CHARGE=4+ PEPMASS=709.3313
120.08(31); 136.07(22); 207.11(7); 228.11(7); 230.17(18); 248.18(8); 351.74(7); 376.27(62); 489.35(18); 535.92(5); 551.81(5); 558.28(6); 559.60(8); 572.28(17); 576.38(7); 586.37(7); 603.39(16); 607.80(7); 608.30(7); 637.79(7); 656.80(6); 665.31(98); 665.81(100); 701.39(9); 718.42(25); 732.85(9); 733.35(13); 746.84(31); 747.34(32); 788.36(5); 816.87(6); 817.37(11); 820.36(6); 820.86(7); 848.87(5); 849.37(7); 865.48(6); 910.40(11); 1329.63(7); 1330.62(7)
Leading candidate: [TMT6plex]-ERWEQGQADYM[Oxidation]GADSFDNIK[TMT6plex] - confident, 99%
Modifications: a TMT 6/10/11-plex tag on the N-terminus, oxidation on M11 and a TMT 6/10/11-plex tag on K20
Molecular formula: C117[13C]8H186N30[15N]2O41S
Calculated monoisotopic mass: 2833.3383 Da
Precursor error: -14.9 ppm
Cleavages seen: 13 of 19
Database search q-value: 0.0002
Protein match: Glycogenin-1 (Gyg1, Q9R062)
Residues: 306-325
Ions assigned: Imm-F (120.08), Imm-Y (136.07), cleaved tag (230.17), y1 (376.27), y2 (489.35), b7^2 (572.28), y3-NH3 (586.37), y3 (603.39), b8^2 (607.80), b8^2 13C (608.30), b9-NH3^2 (656.80), b9^2 (665.31), b9^2 13C (665.81), b3 (701.39), y4 (718.42), b10^2 (746.84), b10^2 13C (747.34), b11^2 (820.36), b11^2 13C (820.86), b12^2 (848.87), b12^2 13C (849.37), y5 (865.48), y14^2 (910.40), b9 (1329.63), b9 13C (1330.62)

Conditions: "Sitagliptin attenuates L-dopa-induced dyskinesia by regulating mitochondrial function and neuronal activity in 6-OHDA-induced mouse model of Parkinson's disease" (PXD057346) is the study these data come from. Biological source: Mus musculus. Conditions of this sample: run type: fraction series; material: striatum; mixed conditions: vehicle + L-dopa and sitagliptin + L-dopa; fraction: fraction 05. The protease used was trypsin. For these measurements the instrument was Orbitrap Exploris 240 and fragmentation was done by HCD.